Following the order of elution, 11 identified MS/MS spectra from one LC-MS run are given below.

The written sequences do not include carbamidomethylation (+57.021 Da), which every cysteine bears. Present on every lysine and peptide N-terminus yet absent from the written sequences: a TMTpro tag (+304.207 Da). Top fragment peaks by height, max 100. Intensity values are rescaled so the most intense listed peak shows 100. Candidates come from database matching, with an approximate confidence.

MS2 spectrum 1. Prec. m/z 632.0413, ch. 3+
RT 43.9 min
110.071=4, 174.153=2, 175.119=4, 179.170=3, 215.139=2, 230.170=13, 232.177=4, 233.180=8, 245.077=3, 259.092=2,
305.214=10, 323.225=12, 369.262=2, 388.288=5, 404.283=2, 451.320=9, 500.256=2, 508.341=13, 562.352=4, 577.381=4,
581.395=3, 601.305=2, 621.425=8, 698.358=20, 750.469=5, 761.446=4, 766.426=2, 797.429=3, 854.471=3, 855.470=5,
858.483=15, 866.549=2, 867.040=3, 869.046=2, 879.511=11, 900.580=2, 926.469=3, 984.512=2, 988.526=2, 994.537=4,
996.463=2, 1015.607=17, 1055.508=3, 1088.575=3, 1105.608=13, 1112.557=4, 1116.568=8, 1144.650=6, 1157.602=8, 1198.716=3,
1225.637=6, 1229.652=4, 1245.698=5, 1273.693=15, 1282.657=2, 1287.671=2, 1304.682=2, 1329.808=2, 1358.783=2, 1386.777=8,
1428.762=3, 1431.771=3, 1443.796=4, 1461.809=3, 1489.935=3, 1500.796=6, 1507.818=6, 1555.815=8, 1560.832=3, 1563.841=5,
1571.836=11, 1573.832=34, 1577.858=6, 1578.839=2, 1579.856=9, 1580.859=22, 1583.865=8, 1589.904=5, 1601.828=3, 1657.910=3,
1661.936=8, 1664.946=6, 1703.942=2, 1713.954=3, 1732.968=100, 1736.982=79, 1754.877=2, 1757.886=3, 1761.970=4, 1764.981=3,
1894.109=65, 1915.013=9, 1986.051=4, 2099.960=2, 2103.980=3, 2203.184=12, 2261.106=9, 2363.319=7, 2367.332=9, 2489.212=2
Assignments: parent (1894.11), b3 (1015.61), b5 (1273.69), y2 (508.34), y5 (879.51), intact tag (305.21), y1 (451.32), y7 (1157.60), b6 (1386.78), y3 (621.43), b4 (1144.65), y4 (750.47), a5 (1245.70), y6 (994.54), b7 (1443.80), a6 (1358.78), b1^2 (369.26), b2 (900.58)
Candidate peptides:
- KYDEELGK: 90%

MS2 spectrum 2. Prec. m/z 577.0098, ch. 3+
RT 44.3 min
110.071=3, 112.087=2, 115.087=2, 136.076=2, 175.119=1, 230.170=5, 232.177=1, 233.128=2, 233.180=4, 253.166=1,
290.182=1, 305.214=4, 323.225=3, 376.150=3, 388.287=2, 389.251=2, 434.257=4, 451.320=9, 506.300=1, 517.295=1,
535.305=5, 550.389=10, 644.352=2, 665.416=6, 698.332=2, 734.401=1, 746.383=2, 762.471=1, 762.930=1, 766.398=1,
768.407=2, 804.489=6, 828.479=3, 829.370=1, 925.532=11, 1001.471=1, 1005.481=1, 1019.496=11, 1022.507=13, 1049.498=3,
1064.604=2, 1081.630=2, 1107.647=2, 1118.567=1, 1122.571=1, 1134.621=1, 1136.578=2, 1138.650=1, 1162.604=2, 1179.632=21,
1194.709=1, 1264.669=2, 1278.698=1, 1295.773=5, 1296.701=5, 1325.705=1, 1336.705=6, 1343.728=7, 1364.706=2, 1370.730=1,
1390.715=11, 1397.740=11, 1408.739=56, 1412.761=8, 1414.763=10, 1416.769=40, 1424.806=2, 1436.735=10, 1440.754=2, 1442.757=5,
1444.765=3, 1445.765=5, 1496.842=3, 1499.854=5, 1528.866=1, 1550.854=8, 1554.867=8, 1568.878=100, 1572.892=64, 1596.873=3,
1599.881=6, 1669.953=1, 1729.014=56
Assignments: parent (1729.01), b7 (1179.63), y5 (925.53), y2 (550.39), y1 (451.32), y3 (665.42), b4 (804.49), y8 (1295.77), b2 (535.31), b1 (434.26), intact tag (305.21), y4 (828.48), b6 (1064.60), Imm-Y (136.08), Imm-R-NH3 (112.09), y6 (1081.63), b7-NH3 (1162.60), y7 (1194.71), b8 (1278.70), b2-H2O (517.30)
Candidate peptides:
- ETLRPYDVK: 90%

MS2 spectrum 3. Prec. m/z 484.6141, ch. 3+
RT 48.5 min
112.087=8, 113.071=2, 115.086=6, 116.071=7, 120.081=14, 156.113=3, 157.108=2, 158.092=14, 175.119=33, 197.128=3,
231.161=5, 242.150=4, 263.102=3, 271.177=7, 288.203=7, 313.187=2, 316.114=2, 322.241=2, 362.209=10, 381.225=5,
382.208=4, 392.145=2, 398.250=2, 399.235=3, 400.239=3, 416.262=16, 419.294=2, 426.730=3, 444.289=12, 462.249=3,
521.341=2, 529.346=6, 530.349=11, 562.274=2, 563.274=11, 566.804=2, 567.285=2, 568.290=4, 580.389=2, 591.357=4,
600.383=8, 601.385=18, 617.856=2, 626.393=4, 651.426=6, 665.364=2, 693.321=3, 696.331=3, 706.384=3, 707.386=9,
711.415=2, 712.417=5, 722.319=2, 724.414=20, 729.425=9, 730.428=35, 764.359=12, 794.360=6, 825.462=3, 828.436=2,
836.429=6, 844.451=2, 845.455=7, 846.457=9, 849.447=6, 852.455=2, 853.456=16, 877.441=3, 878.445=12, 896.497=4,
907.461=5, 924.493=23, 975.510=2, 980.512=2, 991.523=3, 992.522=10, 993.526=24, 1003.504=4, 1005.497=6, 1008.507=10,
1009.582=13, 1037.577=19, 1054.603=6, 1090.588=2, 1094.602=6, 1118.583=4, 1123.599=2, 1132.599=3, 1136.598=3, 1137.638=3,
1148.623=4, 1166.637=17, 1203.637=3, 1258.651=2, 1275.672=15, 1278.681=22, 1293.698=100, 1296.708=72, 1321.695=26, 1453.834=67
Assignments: y1 (175.12), y3 (416.26), Imm-F (120.08), y1-NH3 (158.09), b3^2 (362.21), y6 (729.43), y5 (600.38), Imm-R-NH3 (112.09), y2-NH3 (271.18), y2 (288.20), y4 (529.35), b1^2 (231.16), b2-NH3 (591.36), b5^2 (462.25), b3-NH3 (706.38), y8 (991.52), y3-NH3 (399.24), b4^2 (426.73), y7 (844.45), a2 (580.39), y6-H2O (711.42), b4 (852.46), y1-H2O (157.11), y3-H2O (398.25)
Candidate peptides:
- RFDEAIQLR: 99%

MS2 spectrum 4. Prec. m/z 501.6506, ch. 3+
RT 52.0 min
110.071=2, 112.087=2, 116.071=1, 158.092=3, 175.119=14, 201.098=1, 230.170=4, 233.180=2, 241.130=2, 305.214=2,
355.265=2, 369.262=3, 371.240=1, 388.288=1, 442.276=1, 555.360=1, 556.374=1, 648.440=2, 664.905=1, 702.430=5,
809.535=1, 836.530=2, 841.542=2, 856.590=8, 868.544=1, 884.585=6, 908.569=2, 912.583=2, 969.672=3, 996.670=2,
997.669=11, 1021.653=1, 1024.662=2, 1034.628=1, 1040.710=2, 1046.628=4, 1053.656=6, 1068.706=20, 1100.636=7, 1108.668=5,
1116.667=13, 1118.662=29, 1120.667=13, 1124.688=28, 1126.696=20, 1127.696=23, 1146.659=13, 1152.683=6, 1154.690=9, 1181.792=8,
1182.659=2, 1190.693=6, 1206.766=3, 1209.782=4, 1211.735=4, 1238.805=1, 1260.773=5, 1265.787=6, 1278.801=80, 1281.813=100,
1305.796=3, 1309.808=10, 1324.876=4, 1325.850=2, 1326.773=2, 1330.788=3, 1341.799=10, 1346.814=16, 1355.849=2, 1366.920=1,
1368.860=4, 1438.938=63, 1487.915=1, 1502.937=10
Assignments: b4 (1068.71), y1 (175.12), b3 (997.67), parent (1502.94), a2 (856.59), b5 (1181.79), b2 (884.59), y6-CH4SO (702.43), a3 (969.67), y1-NH3 (158.09), b1^2 (369.26), a4 (1040.71), Imm-R-NH3 (112.09), intact tag (305.21), y4-CH4SO (442.28), y3-CH4SO (371.24), y5-CH4SO (555.36)
Candidate peptides:
- KFLALM[Oxidation]R: 90%

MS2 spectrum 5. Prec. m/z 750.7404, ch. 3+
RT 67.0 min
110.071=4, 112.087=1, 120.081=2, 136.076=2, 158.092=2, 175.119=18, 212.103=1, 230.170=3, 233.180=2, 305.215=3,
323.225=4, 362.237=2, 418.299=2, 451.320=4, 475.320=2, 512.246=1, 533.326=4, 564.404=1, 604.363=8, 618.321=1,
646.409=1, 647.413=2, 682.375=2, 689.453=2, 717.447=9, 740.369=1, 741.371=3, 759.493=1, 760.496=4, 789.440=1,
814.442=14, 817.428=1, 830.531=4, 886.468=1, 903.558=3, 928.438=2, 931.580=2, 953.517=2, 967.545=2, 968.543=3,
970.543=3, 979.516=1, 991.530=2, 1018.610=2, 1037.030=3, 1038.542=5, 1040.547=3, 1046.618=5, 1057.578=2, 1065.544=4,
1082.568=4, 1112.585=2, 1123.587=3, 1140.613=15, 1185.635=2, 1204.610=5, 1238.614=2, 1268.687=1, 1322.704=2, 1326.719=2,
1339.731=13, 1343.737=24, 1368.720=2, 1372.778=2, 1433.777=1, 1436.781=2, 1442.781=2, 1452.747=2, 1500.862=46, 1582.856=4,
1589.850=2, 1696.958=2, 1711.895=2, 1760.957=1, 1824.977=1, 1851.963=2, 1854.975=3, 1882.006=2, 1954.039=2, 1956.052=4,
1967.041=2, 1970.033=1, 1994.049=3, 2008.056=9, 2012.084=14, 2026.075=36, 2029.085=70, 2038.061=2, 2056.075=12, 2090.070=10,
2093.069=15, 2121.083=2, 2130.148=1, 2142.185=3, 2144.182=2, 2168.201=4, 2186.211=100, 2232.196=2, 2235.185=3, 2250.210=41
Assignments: parent (2250.21), y1 (175.12), y10-CH4SO (1140.61), y7 (814.44), b4 (717.45), b3 (604.36), y10 (1204.61), y14-CH4SO (1582.86), b5 (830.53), y9-NH3 (1040.55), y8 (970.54), intact tag (305.22), b10 (1436.78), y9 (1057.58), b10-CH4SO (1372.78), b13-CH4SO (1696.96), b2 (475.32), b6 (931.58), y8-NH3 (953.52), a4 (689.45), b1 (362.24), y1-NH3 (158.09), y15-CH4SO (1711.90), y5 (618.32), b13 (1760.96), Imm-R-NH3 (112.09), y16-CH4SO (1824.98)
Candidate peptides:
- GLEILTDM[Oxidation]SRPVQLSDR: 90%

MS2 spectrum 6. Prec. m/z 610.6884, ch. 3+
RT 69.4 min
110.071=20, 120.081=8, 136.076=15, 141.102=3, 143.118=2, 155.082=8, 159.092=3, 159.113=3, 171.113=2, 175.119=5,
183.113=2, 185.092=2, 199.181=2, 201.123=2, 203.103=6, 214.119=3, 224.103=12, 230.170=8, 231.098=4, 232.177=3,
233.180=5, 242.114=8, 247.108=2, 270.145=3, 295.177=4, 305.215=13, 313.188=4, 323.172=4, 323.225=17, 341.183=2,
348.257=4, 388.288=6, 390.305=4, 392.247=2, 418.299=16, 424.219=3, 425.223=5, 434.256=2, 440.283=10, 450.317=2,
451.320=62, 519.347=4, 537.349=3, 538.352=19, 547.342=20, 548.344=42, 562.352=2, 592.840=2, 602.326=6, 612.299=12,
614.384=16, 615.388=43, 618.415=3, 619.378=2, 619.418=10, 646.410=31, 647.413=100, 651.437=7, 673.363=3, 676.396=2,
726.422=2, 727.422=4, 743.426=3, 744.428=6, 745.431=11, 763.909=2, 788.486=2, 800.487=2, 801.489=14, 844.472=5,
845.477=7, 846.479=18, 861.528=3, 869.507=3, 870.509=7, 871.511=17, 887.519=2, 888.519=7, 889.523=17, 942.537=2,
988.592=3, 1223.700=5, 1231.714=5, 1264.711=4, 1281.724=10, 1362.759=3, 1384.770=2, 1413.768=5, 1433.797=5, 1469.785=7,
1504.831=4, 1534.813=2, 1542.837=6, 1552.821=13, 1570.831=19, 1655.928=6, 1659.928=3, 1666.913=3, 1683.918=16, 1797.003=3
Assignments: y1 (451.32), b3 (646.41), b2 (547.34), b1 (418.30), y2 (614.38), Imm-Y (136.08), intact tag (305.22), int PGS-H2O (224.10), int PGS (242.11), y4 (844.47), a2 (519.35), a1 (390.31), y3 (743.43), b6-H2O (869.51), a3 (618.42), b6 (887.52), int VPGS (341.18), b5 (800.49)
Candidate peptides:
- IEVPGSVTEYK: 99%

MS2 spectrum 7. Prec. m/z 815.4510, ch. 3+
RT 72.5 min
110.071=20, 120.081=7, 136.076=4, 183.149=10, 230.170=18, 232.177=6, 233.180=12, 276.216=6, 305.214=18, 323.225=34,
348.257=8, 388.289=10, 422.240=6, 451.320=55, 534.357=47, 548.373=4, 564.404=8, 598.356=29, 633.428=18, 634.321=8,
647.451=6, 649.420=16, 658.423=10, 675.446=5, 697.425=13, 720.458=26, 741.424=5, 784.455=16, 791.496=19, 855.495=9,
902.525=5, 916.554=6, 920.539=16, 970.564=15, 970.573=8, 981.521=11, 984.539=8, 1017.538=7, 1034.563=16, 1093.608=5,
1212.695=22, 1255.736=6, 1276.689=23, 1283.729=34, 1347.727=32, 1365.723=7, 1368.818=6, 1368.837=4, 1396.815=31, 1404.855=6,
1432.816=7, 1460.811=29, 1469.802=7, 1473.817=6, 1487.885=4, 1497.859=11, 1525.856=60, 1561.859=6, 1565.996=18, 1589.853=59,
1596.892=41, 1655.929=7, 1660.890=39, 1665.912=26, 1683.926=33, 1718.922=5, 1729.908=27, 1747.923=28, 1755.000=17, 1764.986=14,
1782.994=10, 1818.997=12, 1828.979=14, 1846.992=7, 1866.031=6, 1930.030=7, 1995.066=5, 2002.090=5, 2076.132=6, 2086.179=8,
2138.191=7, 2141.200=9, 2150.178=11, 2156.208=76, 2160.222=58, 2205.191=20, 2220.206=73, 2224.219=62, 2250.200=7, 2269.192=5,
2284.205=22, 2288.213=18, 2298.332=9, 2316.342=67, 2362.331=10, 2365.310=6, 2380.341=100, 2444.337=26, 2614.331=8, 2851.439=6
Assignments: b11-CH4SO (1525.86), b11 (1589.85), y1 (451.32), y2-CH4SO (534.36), b12-CH4SO (1596.89), b12 (1660.89), b9-CH4SO (1283.73), b13-CH4SO (1683.93), b9 (1347.73), b10-CH4SO (1396.82), y2 (598.36), b10 (1460.81), b13 (1747.92), b13-H2O (1729.91), parent (2444.34), y4-CH4SO (720.46), b8 (1276.69), b8-CH4SO (1212.70), y5-CH4SO (791.50), intact tag (305.21), y3-CH4SO (633.43), b6 (1034.56), y6-CH4SO (920.54), y4 (784.46), b6-CH4SO (970.56), b14-H2O (1828.98), y3 (697.43), a14 (1819.00), b14-CH4SO (1782.99), b3-NH3 (658.42), y5 (855.50), y6 (984.54), b15-CH4SO (1930.03), a10 (1432.82), b14 (1846.99), b6-NH3 (1017.54), a11 (1561.86), a3 (647.45), b3 (675.45)
Candidate peptides:
- TIRPM[Oxidation]DIEAIEASVM[Oxidation]K: 99%

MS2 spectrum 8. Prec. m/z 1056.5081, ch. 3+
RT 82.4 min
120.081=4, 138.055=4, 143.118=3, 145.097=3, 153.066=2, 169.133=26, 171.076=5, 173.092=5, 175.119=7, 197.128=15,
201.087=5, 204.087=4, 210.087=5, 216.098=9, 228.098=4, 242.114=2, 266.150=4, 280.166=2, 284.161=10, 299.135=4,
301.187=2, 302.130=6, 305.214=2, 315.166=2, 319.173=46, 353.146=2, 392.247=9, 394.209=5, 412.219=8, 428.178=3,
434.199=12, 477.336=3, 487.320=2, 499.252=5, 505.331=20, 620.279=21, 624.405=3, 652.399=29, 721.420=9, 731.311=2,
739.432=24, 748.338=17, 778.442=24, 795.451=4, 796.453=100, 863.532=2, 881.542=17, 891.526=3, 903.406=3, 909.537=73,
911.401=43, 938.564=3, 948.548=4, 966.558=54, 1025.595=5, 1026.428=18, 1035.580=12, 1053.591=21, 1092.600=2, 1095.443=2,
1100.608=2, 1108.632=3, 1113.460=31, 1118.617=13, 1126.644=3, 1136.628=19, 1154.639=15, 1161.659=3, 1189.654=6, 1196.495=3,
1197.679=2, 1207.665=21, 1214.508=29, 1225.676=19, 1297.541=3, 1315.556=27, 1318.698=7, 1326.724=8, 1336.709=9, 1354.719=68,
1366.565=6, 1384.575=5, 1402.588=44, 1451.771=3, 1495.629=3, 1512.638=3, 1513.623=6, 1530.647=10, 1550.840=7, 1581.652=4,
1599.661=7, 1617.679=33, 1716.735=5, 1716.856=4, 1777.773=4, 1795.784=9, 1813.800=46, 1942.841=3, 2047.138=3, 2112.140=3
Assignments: b5 (796.45), b6 (909.54), b11 (1354.72), b7 (966.56), y16 (1813.80), y3 (319.17), y12 (1402.59), y7 (911.40), y14 (1617.68), y9 (1113.46), b3 (652.40), y10 (1214.51), y11 (1315.56), int PV-CO (169.13), b4 (739.43), b5-H2O (778.44), y5 (620.28), b8 (1053.59), b10-H2O (1207.67), b2 (505.33), b10 (1225.68), b9-H2O (1136.63), y8 (1026.43), a6 (881.54), y6 (748.34), int PV (197.13), b9 (1154.64), b8-H2O (1035.58), y4 (434.20), y13 (1530.65), int PVS (284.16), y16-H2O (1795.78), b1 (392.25), b4-H2O (721.42), b11-H2O (1336.71), int SQ (216.10), a11 (1326.72), int PVSQ (412.22), y1 (175.12), b13 (1550.84), y14-H2O (1599.66), y5-NH3^2 (302.13), y13-NH3 (1513.62), a8 (1025.60), y12-H2O (1384.58), int AE (201.09), int TA (173.09), int PVSQS (499.25), y15 (1716.74), int PVS-H2O (266.15), Imm-F (120.08), b7-H2O (948.55), b12 (1451.77), y13-H2O (1512.64), int TA-CO (145.10), y17 (1942.84), a7 (938.56), a3 (624.41), y11-H2O (1297.54), a2 (477.34), b6-H2O (891.53), y10-H2O (1196.50), a9 (1126.64), a10 (1197.68), int VSQ (315.17), y9-H2O (1095.44), intact tag (305.21), b2-H2O (487.32), y6-NH3 (731.31)
Candidate peptides:
- SIFSGIGSTAEPVSQSTTSDYQWDGSR: 99%

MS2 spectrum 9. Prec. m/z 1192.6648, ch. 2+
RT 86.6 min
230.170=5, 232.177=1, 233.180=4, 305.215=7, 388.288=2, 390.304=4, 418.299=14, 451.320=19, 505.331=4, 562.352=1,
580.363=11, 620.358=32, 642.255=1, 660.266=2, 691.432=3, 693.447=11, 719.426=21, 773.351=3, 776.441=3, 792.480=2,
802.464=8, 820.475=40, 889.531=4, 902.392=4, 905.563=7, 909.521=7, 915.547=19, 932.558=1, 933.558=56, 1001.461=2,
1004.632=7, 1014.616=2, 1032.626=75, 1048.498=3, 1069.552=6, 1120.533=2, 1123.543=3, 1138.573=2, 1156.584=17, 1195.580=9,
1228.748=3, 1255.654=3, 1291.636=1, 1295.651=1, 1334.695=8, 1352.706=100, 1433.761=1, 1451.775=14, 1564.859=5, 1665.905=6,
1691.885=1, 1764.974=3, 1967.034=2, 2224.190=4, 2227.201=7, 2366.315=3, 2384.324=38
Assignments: y9 (1352.71), b7 (1032.63), b6 (933.56), b5 (820.48), parent (2384.32), b3 (620.36), b4 (719.43), b6-H2O (915.55), y1 (451.32), y7 (1156.58), b1 (418.30), y10 (1451.78), y2 (580.36), y3 (693.45), b5-H2O (802.46), y9-H2O (1334.70), a6 (905.56), y5 (909.52), intact tag (305.22), a7 (1004.63), y6 (1069.55), y12 (1665.91), y11 (1564.86), b2 (505.33), a1 (390.30), y13 (1764.97), b9 (1228.75), a4 (691.43), y8 (1255.65), int PVSCSE (660.27), b7-H2O (1014.62), y15 (1967.03), a5 (792.48), y7-H2O (1138.57), y10-H2O (1433.76), y2-H2O (562.35), b13 (1691.89)
Candidate peptides:
- LSDVTLVPVSCSELEK: 99%

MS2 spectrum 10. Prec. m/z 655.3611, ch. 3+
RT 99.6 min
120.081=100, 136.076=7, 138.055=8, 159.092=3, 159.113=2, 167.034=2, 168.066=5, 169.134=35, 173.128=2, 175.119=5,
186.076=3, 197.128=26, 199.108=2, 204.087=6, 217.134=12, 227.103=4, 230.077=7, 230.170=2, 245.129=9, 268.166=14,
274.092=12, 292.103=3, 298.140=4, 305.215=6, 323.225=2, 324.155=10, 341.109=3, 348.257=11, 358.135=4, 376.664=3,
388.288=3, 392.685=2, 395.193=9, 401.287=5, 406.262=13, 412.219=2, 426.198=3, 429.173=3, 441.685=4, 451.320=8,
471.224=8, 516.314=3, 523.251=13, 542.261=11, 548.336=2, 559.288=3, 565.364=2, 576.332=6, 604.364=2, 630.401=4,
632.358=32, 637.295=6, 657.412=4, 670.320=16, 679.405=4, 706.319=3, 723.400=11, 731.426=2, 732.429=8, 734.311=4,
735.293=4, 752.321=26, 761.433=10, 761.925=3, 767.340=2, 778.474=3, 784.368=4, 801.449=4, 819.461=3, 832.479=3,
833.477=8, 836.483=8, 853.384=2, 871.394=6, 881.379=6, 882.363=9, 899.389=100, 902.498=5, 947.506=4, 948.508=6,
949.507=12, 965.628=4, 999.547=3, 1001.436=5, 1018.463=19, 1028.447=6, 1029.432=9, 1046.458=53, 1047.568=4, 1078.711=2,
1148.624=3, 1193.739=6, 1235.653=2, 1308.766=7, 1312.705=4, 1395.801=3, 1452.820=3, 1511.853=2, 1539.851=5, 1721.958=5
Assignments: b3 (632.36), b1 (406.26), intact tag (305.22), y1 (175.12), y3 (401.29), y4 (516.31), b4 (731.43), a3 (604.36)
Candidate peptides:
- TPEVSTVDAMLDLIR: 90%

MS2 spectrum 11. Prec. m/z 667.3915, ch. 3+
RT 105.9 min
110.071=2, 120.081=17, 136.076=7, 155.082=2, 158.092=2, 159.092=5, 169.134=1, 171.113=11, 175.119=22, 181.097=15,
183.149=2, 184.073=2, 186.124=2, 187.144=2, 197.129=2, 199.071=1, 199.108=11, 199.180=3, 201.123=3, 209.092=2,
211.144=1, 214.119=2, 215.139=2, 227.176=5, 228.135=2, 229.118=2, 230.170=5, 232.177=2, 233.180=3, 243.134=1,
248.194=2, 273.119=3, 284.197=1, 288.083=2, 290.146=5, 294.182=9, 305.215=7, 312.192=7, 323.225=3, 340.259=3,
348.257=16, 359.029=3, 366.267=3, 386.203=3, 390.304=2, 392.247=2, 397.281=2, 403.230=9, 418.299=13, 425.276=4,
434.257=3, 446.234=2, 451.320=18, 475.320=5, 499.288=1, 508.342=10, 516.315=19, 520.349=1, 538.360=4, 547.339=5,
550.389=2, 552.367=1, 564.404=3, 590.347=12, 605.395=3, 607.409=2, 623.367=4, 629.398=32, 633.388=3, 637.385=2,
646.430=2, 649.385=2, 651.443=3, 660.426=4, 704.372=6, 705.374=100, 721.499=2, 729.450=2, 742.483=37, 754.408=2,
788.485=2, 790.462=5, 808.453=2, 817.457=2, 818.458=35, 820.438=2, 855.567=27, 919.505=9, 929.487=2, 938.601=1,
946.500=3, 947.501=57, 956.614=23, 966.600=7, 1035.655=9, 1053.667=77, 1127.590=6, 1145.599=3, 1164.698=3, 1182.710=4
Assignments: b4 (705.37), y9 (1053.67), b6 (947.50), y6 (742.48), b5 (818.46), y5 (629.40), y7 (855.57), y8 (956.61), y1 (175.12), y4 (516.32), int PT-H2O (181.10), b1 (418.30), b3 (590.35), int PT (199.11), int PT-CO (171.11), y9-H2O (1035.66), a6 (919.51), int PTL-H2O (294.18), y3 (403.23), intact tag (305.22), int PTL (312.19), b8-H2O (1127.59), a5 (790.46), b2 (475.32), int LL (227.18), y2 (290.15), y10 (1182.71), int PTLL (425.28), int PTLLL (538.36), int LL-CO (199.18), int DL-CO (201.12), y2-NH3 (273.12), y3-NH3 (386.20), y10-H2O (1164.70), int LLL (340.26), b8 (1145.60), int PTLLLL (651.44), a1 (390.30), int TL-H2O (197.13), int DL (229.12), y1-NH3 (158.09), int TL (215.14), int TL-CO (187.14), int GDD (288.08), b6-H2O (929.49), y8-H2O (938.60), int LE (243.13), y4-NH3 (499.29)
Candidate peptides:
- LGDDLEPTLLLLLDR: 99%

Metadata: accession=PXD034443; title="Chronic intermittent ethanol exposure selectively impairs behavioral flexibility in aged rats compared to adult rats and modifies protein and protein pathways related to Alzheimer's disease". The sample was obtained from Rattus norvegicus. Sample conditions: material: hippocampus; time: aged (70 weeks old at start); tmt mix: ethanol gavage and water gavage rats; fraction: 3. Protease used: trypsin. Acquired on Q Exactive HF.